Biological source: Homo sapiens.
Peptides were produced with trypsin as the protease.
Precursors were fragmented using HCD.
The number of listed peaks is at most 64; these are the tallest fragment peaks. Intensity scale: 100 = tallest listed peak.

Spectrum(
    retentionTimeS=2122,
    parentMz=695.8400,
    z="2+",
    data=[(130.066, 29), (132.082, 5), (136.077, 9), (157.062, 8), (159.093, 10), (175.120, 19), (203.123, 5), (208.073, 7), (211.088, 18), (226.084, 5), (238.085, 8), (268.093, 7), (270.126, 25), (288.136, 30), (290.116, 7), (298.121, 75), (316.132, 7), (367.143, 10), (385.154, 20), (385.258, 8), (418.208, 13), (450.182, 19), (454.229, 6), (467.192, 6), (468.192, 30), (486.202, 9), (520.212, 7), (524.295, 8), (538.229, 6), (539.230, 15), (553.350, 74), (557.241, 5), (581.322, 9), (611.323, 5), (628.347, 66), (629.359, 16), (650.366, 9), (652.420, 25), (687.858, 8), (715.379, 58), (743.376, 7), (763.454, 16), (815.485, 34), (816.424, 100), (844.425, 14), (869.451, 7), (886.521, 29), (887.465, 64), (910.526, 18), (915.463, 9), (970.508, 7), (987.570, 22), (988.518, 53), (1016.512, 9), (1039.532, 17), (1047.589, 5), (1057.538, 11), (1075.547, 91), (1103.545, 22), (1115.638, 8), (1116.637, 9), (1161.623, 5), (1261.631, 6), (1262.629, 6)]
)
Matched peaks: 175.120 [y1], 418.208 [y4], 628.347 [y6], 715.379 [y7], 816.424 [y8], 887.465 [y9], 988.518 [y10], 1075.547 [y11], 1261.631 [y12], 316.132 [b2], 611.323 [y6-NH3], 869.451 [y9-H2O], 970.508 [y10-H2O], 1057.538 [y11-H2O], 298.121 [b2-H2O], 385.154 [b3-H2O], 486.202 [b4-H2O], 557.241 [b5-H2O], 288.136 [a2], 159.093 [immonium W], 1262.629 [y12 isotope]
Rank 1: [Acetyl]-SWSTATSPLGGER 99%
Modified residues: acetylation on the N-terminus
Calculated mass: 1389.6525 Da
Precursor mass error: +9.3 ppm
Bond coverage: 9 of 12
Source protein: LIM and calponin homology domains-containing protein 1 (LIMCH1, Q9UPQ0)
Residues: 297-309
Observed mass: 1389.665 Da
Order not fixed by the main ion series: P8-L9, G10-E12